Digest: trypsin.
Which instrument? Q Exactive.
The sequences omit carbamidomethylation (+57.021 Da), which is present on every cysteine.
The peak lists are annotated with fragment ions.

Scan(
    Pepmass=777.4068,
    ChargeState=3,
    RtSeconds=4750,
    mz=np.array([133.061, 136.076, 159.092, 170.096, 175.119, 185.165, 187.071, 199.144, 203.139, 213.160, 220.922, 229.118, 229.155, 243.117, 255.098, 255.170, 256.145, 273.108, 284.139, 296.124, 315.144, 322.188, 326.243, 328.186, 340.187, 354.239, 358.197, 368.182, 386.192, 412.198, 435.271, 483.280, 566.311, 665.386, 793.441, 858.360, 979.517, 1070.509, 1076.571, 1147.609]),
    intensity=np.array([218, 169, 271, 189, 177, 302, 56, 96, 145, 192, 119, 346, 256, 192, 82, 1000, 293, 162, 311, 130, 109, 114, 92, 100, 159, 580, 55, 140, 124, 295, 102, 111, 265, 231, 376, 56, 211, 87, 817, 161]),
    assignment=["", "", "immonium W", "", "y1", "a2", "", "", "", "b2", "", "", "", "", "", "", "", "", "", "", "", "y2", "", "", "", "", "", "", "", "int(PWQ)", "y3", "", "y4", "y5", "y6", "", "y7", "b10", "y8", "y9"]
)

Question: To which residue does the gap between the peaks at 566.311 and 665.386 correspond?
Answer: For a gap of 99.075, the match is valine (V), with residue mass 99.068.

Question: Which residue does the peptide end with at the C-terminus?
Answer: Arginine (R)

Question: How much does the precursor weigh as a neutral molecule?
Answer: Subtract 1.00728 from the m/z and multiply the result by 3: 2329.199 Da.

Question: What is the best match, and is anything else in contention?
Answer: IVEGWDAELGLAPWQVMIFR
Chance of being right: 99%

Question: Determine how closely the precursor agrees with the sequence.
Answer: m/z (calc) = 777.4049; error = +2.4 ppm.

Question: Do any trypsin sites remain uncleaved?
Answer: None present.

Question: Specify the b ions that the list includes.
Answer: b2 and b10.

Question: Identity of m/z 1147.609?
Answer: The signal at m/z 1147.609 is annotated y9: the last 9 residues (APWQVMIFR), charge 1+.